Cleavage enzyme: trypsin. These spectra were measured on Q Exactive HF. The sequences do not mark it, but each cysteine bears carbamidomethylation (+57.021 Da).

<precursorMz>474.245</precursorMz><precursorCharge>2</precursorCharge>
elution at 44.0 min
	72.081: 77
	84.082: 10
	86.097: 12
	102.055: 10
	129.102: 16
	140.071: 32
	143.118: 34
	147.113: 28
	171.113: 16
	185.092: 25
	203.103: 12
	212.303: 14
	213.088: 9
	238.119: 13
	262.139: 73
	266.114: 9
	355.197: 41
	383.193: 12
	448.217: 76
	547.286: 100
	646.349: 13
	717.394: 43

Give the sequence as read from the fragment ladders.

The precursor ion (m/z 474.245, charge 2+) has a neutral mass of 946.475 Da.

y ions in order from the C-terminus, measured from water plus a proton (19.018):
y1 147.113: +128.095 = K
y2 262.139: +115.026 = D
y3 448.217: +186.078 = W
y4 547.286: +99.069 = V
y5 646.349: +99.063 = V
y6 717.394: +71.045 = A
Beyond the last y ion, up to the whole peptide (MH+): 230.09 = a mass that would fit E + T

Sequence with mass gaps: [230.09]AVVWDK.

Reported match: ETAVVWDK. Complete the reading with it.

230.09 Da is ET, whose residues add up to 230.090.
Whole peptide: calculated 946.476 Da, measured 946.475.

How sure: firm, 99%
Peak assignments: 547.286 -> y4, 72.081 -> Imm-V, 448.217 -> y3, 262.139 -> y2, 717.394 -> y6, 143.118 -> internal AV-CO, 147.113 -> y1, 171.113 -> internal AV, 129.102 -> y1-H2O, 646.349 -> y5, 203.103 -> a2, 383.193 -> b4-H2O, 102.055 -> a1, 84.082 -> Imm-K-NH3, 213.088 -> b2-H2O